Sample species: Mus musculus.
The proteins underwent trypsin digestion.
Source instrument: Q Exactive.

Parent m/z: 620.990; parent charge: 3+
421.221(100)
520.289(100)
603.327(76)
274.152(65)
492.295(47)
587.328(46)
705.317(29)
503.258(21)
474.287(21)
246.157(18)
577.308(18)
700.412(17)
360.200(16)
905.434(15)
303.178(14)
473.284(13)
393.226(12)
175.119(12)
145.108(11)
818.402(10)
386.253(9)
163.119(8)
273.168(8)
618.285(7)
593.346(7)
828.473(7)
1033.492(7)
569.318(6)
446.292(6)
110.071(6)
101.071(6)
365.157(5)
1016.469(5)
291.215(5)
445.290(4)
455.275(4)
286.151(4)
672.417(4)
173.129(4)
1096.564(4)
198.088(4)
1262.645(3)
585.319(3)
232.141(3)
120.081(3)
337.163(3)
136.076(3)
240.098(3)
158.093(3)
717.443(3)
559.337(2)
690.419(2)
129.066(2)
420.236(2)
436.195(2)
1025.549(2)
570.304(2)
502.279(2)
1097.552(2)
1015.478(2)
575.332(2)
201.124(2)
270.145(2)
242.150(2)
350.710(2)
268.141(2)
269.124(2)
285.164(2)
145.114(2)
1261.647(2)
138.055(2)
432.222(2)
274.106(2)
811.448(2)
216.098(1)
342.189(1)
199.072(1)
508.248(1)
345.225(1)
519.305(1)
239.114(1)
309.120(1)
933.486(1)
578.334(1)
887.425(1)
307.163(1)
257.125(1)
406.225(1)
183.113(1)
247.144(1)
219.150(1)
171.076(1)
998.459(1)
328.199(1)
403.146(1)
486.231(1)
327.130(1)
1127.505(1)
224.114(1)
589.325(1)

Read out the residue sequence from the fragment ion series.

The precursor sits at m/z 620.990 with charge 3+, so the neutral mass is 1859.948 Da.

The y ladder begins at 19.018 (water plus a proton) and is read from the C-terminus:
y1 175.119: +156.101 = R
y2 303.178: +128.059 = Q
y3 432.222: +129.044 = E
y4 503.258: +71.036 = A
y5 618.285: +115.027 = D
y6 705.317: +87.032 = S
y7 818.402: +113.085 = L/I
y8 905.434: +87.032 = S
y9 1033.492: +128.058 = Q
From the last y ion up to MH+: 827.46 = a gap that this step does not resolve

The b-ion series, read from the N-terminus, with a start of 1.007 (one proton):
b1 273.168: +272.161 = Q with the terminal +144.10
b2 386.253: +113.085 = L/I
b3 473.284: +87.031 = S
b4 587.328: +114.044 = N
b5 700.412: +113.084 = L/I
b6 828.473: +128.061 = Q

(itraq4)-QISNLQQSISDAEQR, calculated mass 1859.946 Da, is the peptide that was matched. The masses do not tell L from I, so that choice is not read from the ladders.

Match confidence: near certain, 99%
Ion assignments: 175.12 y1; 303.18 y2; 432.22 y3; 503.26 y4; 618.29 y5; 705.32 y6; 818.40 y7; 905.43 y8; 1033.49 y9; 273.17 b1; 386.25 b2; 473.28 b3; 587.33 b4; 700.41 b5; 828.47 b6; 158.09 y1-NH3; 286.15 y2-NH3; 486.23 y4-NH3; 887.43 y8-H2O; 1015.48 y9-H2O; 1016.47 y9-NH3; 508.25 y9-H2O++; 455.28 b3-H2O; 569.32 b4-H2O; 570.30 b4-NH3; 811.45 b6-NH3; 1025.55 b8-H2O; 445.29 a3; 559.34 a4; 672.42 a5; 274.11 int. SDA; 403.15 int. SDAE; 101.07 imm Q; 145.11 intact tag